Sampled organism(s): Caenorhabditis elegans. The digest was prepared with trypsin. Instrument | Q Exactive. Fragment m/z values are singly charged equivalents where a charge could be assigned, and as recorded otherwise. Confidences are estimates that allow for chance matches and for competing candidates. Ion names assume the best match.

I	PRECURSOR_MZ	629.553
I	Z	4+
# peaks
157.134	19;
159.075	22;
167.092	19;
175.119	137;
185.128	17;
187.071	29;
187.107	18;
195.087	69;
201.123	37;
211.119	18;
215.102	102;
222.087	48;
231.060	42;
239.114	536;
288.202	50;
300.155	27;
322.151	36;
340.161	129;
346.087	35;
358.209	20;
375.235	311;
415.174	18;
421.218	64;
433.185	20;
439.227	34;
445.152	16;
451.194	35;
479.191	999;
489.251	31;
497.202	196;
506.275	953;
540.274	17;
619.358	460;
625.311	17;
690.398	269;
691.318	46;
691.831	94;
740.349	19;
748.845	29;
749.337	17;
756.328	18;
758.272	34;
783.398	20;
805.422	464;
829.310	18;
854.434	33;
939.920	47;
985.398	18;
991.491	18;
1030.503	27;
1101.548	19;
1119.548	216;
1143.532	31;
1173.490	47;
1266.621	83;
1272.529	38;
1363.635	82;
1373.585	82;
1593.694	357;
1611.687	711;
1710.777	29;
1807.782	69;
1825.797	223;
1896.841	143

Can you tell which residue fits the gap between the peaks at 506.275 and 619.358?
A residue mass of 113.084, that of leucine or isoleucine (L/I), matches the observed gap of 113.083.

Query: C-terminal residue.
Arginine, R.

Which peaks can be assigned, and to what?
506.275 y4; 1611.687 b16; 239.114 b2; 805.422 y7; 619.358 y5; 1593.694 b16-H2O; 375.235 y3; 690.398 y6; 1825.797 b18; 1119.548 b12; 1896.841 b19; 175.119 y1; 340.161 b3; 215.102 int. DV; 1266.621 b13; 1363.635 b14-H2O; 1807.782 b18-H2O; 195.087 int. HG; 421.218 b4-H2O; 288.202 y2; 939.920 b19-H2O++; 231.060 int. DN[Deamidated]; 201.123 int. TV; 322.151 b3-H2O; 346.087 int. DN[Deamidated]D; 439.227 b4; 854.434 b9; 489.251 y4-NH3; 748.845 b15++; 187.071 int. DA; 1710.777 b17; 1030.503 b11-H2O; 300.155 int. DAL; 159.075 int. DA-CO; 358.209 y3-NH3; 783.398 b8; 1101.548 b12-H2O; 157.134 int. AL-CO; 167.092 int. HG-CO; 187.107 int. DV-CO; 211.119 a2; 991.491 b10; 540.274 b5; 185.128 int. AL

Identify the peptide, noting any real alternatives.
THTVTSGVAHGAFDN[Deamidated]DVDALMSLR
Probability correct: 0.95

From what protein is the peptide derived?
Propionyl-CoA carboxylase beta chain, mitochondrial (pccb-1, Q20676), residues 245 to 268.

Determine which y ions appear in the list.
y1, y2, y3, y4, y5, y6 and y7.

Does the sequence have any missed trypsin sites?
It has none.

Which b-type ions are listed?
b2, b3, b4, b5, b8, b9, b10, b12, b13, b15, b16, b17, b18 and b19.